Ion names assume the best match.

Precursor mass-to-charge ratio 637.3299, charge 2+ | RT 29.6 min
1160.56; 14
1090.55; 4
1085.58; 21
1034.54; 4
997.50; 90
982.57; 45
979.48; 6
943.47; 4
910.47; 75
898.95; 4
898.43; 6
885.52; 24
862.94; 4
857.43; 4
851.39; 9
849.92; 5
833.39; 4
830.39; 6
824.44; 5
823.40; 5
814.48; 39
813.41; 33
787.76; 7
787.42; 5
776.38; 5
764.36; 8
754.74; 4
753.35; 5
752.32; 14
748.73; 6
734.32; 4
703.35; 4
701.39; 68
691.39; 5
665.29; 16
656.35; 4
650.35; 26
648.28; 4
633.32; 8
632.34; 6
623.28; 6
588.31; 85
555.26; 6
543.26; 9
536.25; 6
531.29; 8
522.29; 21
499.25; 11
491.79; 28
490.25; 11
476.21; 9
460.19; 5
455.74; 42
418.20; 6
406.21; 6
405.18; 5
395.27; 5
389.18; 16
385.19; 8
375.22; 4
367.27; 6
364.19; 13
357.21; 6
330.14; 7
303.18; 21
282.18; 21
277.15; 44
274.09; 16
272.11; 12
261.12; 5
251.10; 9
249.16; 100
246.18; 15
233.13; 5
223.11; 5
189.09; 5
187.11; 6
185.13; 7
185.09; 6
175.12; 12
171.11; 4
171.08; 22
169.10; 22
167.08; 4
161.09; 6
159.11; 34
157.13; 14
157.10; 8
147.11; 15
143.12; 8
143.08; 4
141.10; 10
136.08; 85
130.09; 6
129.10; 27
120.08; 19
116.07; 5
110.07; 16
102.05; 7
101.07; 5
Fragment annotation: 161.09 = a2+ | 171.08 = b2-H2O+ | 175.12 = y1+ | 189.09 = b2+ | 272.11 = int CPA | 274.09 = b3-H2O+ | 282.18 = int PAL | 303.18 = y3+ | 385.19 = int CPAL | 395.27 = int PALI | 418.20 = y4+ | 460.19 = b5+ | 491.79 = y10++ | 531.29 = y5+ | 555.26 = b6-H2O+ | 588.31 = y6+ | 701.39 = y7+ | 814.48 = y8+ | 885.52 = y9+ | 982.57 = y10+ | 1085.58 = y11+
Sequences that fit: {"STCPALIGLDGAR": "99%"}
Theoretical neutral mass: 1272.6496 Da
Precursor error: -3.4 ppm
Share of listed intensity explained: 30%
Cleavages seen: 10 of 12
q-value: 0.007
Protein's organism: Akkermansia muciniphila
Order not shown by the fragments: S1-T2, G11-A12
Another precursor seems to contribute: LYSPYQFEVK (2+), giving 147.11 = y1+ | 246.18 = y2+ | 277.15 = b2+ | 364.19 = b3+ | 375.22 = y3+ | 522.29 = y4+ | 650.35 = y5+ | 813.41 = y6+ | 910.47 = y7+ | 997.50 = y8+ | 1160.56 = y9+

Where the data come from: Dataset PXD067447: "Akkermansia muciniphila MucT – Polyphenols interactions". Sample source (organism): Akkermansia muciniphila ATCC BAA-835. Sample details: strain: MucT (ATCC BAA-835); material: cells; medium: basal medium; treatment: vehicle control; time: 21 h. Protease for the digest: trypsin. Precursors were fragmented using HCD; instrument: Orbitrap Exploris 480.